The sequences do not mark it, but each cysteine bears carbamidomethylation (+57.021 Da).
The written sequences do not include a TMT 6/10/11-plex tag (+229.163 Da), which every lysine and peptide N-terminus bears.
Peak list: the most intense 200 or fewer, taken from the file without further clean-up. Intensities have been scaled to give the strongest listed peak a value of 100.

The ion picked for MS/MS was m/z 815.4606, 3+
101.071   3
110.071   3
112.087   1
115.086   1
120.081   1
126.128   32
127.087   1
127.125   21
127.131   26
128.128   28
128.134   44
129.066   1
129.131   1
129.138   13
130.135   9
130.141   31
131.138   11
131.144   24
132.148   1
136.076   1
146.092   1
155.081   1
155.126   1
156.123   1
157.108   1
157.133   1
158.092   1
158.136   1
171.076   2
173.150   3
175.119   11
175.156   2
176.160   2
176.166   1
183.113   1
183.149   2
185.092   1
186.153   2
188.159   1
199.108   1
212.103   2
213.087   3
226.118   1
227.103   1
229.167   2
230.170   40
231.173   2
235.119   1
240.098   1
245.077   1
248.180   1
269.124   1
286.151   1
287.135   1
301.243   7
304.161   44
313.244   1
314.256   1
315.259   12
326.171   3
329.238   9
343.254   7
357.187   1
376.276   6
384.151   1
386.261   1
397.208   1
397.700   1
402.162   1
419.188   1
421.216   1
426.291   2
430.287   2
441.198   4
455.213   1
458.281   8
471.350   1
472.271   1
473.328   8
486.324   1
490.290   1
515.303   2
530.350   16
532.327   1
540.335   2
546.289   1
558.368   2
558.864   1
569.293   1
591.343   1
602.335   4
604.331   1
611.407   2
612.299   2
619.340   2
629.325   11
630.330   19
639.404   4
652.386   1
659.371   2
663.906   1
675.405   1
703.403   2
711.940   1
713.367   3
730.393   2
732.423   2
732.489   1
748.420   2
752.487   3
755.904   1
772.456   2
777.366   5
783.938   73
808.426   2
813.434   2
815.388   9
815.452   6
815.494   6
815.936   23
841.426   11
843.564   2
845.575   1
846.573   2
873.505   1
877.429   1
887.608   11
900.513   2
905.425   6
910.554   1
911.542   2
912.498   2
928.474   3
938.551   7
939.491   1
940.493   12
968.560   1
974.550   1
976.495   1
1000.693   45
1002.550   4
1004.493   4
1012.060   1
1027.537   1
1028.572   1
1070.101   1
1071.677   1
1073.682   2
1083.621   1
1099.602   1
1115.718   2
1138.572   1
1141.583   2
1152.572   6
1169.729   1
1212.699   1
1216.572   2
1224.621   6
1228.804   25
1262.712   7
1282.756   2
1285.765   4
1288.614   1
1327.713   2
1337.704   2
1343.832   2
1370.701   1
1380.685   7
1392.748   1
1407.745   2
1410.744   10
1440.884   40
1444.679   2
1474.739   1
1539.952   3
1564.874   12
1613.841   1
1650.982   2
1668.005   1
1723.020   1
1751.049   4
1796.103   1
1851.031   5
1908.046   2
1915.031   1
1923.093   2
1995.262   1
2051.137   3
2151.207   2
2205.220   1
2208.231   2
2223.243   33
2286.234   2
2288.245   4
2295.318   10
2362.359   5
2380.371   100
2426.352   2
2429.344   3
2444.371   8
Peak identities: 101.071: Q immonium, 126.128: reporter, 127.125: reporter, 127.131: reporter, 128.128: reporter, 128.134: reporter, 129.131: reporter, 129.138: reporter, 130.135: reporter, 130.141: reporter, 131.138: reporter, 131.144: reporter, 132.148: reporter M+1, 230.170: intact tag, 231.173: intact tag M+1, 301.243: a1, 326.171: internal PDL, 329.238: b1, 376.276: y1, 430.287: a2, 441.198: internal PDLD, 458.281: b2, 473.328: y2, 515.303: b3, 530.350: y3, 558.368: y6^2+, 602.335: a4, 630.330: b4, 663.906: y8-NH3^2+, 711.940: y9-H2O^2+, 713.367: b5-CH4SO, 777.366: b5, 841.426: b6-CH4SO, 877.429: a6, 887.608: y4, 905.425: b6, 911.542: internal PDLDIK, 940.493: b7-CH4SO, 976.495: a7, 1000.693: y5, 1004.493: b7, 1115.718: y6, 1152.572: b9-CH4SO, 1216.572: b9, 1228.804: y7, 1343.832: y8, 1380.685: b11-CH4SO, 1440.884: y9, 1444.679: b11, 1539.952: y10, 1650.982: y11-NH3, 1668.005: y11, 1751.049: y12-CH4SO, 1851.031: b13-CH4SO, 1908.046: b14-CH4SO, 1915.031: b13, 1923.093: y14-CH4SO, 2444.371: p
Peptide candidates:
  VEGDM(+15.99)QVPDLDIKGPK, very high
Molecular formula: C99[13C]12H185N22[15N]3O33S
Calculated mass: 2443.3601 Da
Explained intensity: 51%
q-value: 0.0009

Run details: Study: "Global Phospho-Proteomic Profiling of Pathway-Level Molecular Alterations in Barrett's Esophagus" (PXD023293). The sample was sourced from Homo sapiens. The digest was prepared with trypsin. Acquisition instrument: Q Exactive HF-X. Note that fragments of known charge are reported as if singly charged.